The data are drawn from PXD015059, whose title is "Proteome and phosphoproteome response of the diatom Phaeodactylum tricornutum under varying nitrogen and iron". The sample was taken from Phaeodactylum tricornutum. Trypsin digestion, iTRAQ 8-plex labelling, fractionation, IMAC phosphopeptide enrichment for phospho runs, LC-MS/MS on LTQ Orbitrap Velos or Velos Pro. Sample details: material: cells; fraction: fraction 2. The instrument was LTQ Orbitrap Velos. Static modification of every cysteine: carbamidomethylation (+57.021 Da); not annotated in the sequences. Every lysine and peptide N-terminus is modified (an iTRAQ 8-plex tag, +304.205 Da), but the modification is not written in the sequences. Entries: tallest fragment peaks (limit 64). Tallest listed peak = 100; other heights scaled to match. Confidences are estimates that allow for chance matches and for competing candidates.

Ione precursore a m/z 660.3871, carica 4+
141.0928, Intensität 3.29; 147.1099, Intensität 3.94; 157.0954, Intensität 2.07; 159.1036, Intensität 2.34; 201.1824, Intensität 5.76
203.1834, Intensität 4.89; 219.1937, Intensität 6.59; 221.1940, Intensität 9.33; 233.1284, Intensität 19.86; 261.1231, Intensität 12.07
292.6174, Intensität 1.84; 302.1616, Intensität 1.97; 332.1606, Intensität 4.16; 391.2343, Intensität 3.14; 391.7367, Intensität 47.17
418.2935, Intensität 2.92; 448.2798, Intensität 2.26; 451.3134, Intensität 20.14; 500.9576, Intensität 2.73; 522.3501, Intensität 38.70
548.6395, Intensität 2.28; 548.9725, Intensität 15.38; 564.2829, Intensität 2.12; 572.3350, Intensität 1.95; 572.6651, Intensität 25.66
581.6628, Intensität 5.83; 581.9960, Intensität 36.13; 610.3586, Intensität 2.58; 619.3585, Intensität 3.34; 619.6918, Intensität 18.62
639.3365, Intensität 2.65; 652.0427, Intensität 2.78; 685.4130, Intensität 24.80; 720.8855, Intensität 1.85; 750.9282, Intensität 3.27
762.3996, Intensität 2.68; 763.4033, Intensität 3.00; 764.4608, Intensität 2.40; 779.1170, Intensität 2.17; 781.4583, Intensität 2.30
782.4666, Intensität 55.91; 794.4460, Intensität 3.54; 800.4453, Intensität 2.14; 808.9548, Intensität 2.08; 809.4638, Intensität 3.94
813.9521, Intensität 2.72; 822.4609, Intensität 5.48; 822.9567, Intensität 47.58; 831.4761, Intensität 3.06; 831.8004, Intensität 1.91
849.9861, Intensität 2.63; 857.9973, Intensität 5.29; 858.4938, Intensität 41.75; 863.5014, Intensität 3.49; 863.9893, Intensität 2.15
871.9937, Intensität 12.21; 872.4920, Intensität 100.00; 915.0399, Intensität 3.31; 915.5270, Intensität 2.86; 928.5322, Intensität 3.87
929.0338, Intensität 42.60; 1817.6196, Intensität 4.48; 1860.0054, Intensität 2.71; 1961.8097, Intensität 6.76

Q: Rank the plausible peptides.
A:
1) IKSDRYESGVIPYAK 99%

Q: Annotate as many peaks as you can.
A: internal GV 157.0954, internal PY-CO 233.1284, internal PY 261.1231, internal PYA 332.1606, y4++ 391.7367, b1 418.2935, y5++ 448.2798, y1 451.3134, b7+++ 500.9576, y2 522.3501, b9+++ 548.9725, b10+++ 581.9960, b11+++ 619.6918, b12+++ 652.0427, y3 685.4130, b7++ 750.9282, y4-H2O 764.4608, y4 782.4666, b8++ 794.4460, b9-H2O++ 813.9521, b9++ 822.9567, b10++ 872.4920, b11++ 929.0338

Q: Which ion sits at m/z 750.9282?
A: m/z: 750.9282 | Ion: b7++ | Description: the first 7 residues (IKSDRYE), charge 2+

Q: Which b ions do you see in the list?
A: b1, b7, b8, b9, b10, b11 and b12.

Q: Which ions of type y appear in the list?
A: y1, y2, y3, y4 and y5.